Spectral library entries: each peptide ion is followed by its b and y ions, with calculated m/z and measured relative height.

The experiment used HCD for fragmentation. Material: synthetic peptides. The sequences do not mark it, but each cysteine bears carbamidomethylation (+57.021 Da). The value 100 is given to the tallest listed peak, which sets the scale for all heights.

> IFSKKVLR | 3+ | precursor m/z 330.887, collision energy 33
175.119|46.0 = y1
258.187|2.0 = y4^2+
288.203|17.0 = y2
322.234|14.0 = y5^2+
365.750|24.0 = y6^2+
387.271|46.0 = y3
439.285|15.0 = y7^2+
515.366|100.0 = y4
643.461|24.0 = y5
730.493|23.0 = y6

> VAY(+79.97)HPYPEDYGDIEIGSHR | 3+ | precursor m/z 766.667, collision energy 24
175.119|6.0 = y1
285.161|9.0 = y5^2+
312.178|6.0 = y2
349.683|10.0 = y6^2+
399.210|7.0 = y3
406.225|24.0 = y7^2+
456.231|81.0 = y4
463.738|7.0 = y8^2+
492.249|10.0 = y9^2+
551.201|12.0 = b4
569.315|62.0 = y5
573.781|38.0 = y10^2+
576.724|9.0 = b9^2+
631.294|10.0 = y11^2+
686.766|7.0 = b11^2+
698.358|87.0 = y6
744.279|100.0 = b12^2+
800.821|26.0 = b13^2+
811.317|33.0 = b6
865.343|79.0 = b14^2+
874.400|61.0 = y15^2+
921.885|7.0 = b15^2+
926.469|11.0 = y8
983.490|34.0 = y9
1152.440|25.0 = b9
1315.503|19.0 = b10
1487.552|32.0 = b12

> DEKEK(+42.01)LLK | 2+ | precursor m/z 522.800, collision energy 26
147.113|31.0 = y1
245.077|10.0 = b2
260.197|13.0 = y2
373.172|2.0 = b3
373.281|5.0 = y3
393.206|2.0 = b6^2+
400.766|62.0 = y6^2+
465.287|100.0 = y7^2+
502.214|6.0 = b4
543.386|15.0 = y4
672.320|8.0 = b5
672.429|38.0 = y5
785.404|20.0 = b6
800.524|30.0 = y6
898.488|21.0 = b7

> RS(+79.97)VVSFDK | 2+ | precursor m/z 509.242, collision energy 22
147.113|84.0 = y1
262.140|53.0 = y2
324.107|20.0 = b2
409.208|16.0 = y3
496.240|58.0 = y4
522.244|58.0 = b4
595.309|13.0 = y5
609.276|10.0 = b5
694.377|20.0 = y6
756.344|11.0 = b6
871.371|100.0 = b7

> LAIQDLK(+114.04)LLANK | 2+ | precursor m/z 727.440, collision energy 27
147.113|17.0 = y1
185.128|42.0 = b2
261.156|42.0 = y2
298.213|28.0 = b3
332.193|71.0 = y3
426.271|13.0 = b4
445.277|37.0 = y4
541.298|27.0 = b5
558.361|34.0 = y5
578.838|29.0 = y9^2+
635.380|100.0 = y10^2+
654.382|14.0 = b6
670.898|42.0 = y11^2+
800.499|39.0 = y6
896.520|20.0 = b7
913.583|34.0 = y7
1009.604|20.0 = b8
1028.610|92.0 = y8
1122.688|30.0 = b9
1156.668|75.0 = y9
1193.725|17.0 = b10
1269.753|16.0 = y10

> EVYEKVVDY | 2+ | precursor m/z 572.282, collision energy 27
182.081|100.0 = y1
229.118|35.0 = b2
297.108|97.0 = y2
392.182|4.0 = b3
396.177|5.0 = y3
458.227|22.0 = y7^2+
495.245|3.0 = y4
521.224|3.0 = b4
623.340|35.0 = y5
649.319|4.0 = b5
748.388|13.0 = b6
752.383|33.0 = y6
847.456|9.0 = b7
915.446|61.0 = y7
962.483|9.0 = b8
1014.514|2.0 = y8

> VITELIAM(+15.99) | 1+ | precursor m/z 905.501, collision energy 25
237.090|9.0 = y2
350.174|9.0 = y3
443.250|21.0 = b4
463.258|13.0 = y4
556.334|100.0 = b5
592.301|10.0 = y5
669.418|81.0 = b6
693.349|8.0 = y6
740.455|34.0 = b7

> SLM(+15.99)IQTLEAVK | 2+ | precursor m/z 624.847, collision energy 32
147.113|22.0 = y1
201.123|31.0 = b2
246.181|12.0 = y2
317.218|20.0 = y3
348.159|50.0 = b3
446.261|20.0 = y4
461.243|9.0 = b4
524.789|16.0 = y9^2+
559.345|17.0 = y5
581.331|1.0 = y10^2+
660.393|53.0 = y6
788.451|86.0 = y7
901.535|100.0 = y8
932.476|1.0 = b8
1048.571|39.0 = y9

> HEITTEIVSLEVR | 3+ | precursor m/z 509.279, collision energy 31
175.119|15.0 = y1
267.109|9.0 = b2
274.187|18.0 = y2
351.711|3.0 = y6^2+
380.193|5.0 = b3
403.230|17.0 = y3
481.241|10.0 = b4
516.314|22.0 = y4
582.288|4.0 = b5
603.346|100.0 = y5
702.414|47.0 = y6
711.331|71.0 = b6
815.499|9.0 = y7
824.415|33.0 = b7

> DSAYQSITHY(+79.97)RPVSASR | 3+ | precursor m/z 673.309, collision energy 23
203.066|5.0 = b2
274.103|17.0 = b3
437.167|6.0 = b4
508.240|5.0 = y8^2+
576.769|12.0 = y9^2+
627.293|52.0 = y10^2+
683.835|21.0 = y11^2+
701.793|5.0 = b11^2+
727.351|100.0 = y12^2+
791.380|37.0 = y13^2+
872.912|43.0 = y14^2+
908.431|17.0 = y15^2+

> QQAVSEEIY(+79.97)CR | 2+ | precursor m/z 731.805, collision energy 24
175.119|6.0 = y1
257.124|14.0 = b2
328.162|10.0 = b3
335.150|5.0 = y2
427.230|9.0 = b4
518.694|2.0 = y7^2+
568.228|7.0 = y8^2+
578.179|25.0 = y3
603.747|7.0 = y9^2+
667.776|2.0 = y10^2+
691.263|19.0 = y4
820.306|13.0 = y5
949.349|17.0 = y6
1036.380|100.0 = y7
1135.449|23.0 = y8
1206.486|29.0 = y9